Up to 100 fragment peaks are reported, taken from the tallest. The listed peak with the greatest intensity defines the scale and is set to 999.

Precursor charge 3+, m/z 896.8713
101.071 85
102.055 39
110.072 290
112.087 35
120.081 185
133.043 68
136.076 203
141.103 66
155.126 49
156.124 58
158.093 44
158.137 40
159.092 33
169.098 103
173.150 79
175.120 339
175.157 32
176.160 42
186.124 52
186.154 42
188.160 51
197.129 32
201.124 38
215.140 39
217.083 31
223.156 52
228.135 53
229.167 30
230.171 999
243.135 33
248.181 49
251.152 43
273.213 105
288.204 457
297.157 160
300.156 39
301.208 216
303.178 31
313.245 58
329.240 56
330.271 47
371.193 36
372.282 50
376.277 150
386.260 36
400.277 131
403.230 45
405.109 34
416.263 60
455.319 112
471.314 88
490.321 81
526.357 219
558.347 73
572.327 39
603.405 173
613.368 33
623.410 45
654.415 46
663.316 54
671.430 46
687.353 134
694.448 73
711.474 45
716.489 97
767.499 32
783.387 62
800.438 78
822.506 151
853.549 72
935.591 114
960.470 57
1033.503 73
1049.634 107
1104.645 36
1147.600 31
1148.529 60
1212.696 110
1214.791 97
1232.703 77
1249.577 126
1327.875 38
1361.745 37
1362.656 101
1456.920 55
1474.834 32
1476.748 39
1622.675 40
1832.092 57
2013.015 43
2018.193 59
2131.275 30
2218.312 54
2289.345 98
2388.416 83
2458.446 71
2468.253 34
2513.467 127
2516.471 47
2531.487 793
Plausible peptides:
- (+229.16)-AVASLSVK(+229.16)LEQAMK(+229.16)EIQR (99%)
Molecular formula: C110[13C]12H213N28[15N]3O33S | Bond coverage: 13 of 17 | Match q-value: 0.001 | Source protein: Nucleoprotein TPR (TPR, P12270) | Position in protein: 450-467 | Precursor neutral mass: 2687.592 Da | Order not shown by the fragments: S6-V7, A12-E15
Fragment assignments:
175.120: y1+ +R
303.178: y2+ +Q
416.263: y3+ +I
1104.645: y7+
1232.703: y8+ +Q
1361.745: y9+ +E
1474.834: y10+ +L
1832.092: y11+ +K(+229.16)
2018.193: y13+ +SV
2131.275: y14+ +L
2218.312: y15+ +S
2289.345: y16+ +A
2388.416: y17+ +V
301.208: b1+ +(+229.16)-A
400.277: b2+ +V
471.314: b3+ +A
558.347: b4+ +S
671.430: b5+ +L
1214.791: b8+ +SVK(+229.16)
1327.875: b9+ +L
1456.920: b10+ +E
158.093: y1-NH3+
273.213: a1+
372.282: a2+
371.193: internal LEQ
101.071: imm. Q
102.055: imm. E
112.087: imm. R-NH3
230.171: intact tag

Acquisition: The specimen is from Homo sapiens. Recorded for this sample: strain: iPSC line with NKX2-1 GFP and SFTPC tdTomato reporters; material: iPSC-derived alveolar epithelial type 2 cells; genotype: doxycycline-inducible KRAS G12D in AAVS1; extract: whole proteome; tmt mix: doxycycline vs vehicle. Digestion enzyme: trypsin. The instrument used was Q Exactive HF-X. Multiply charged fragments may be listed at their singly charged m/z, since the data were charge-deconvoluted.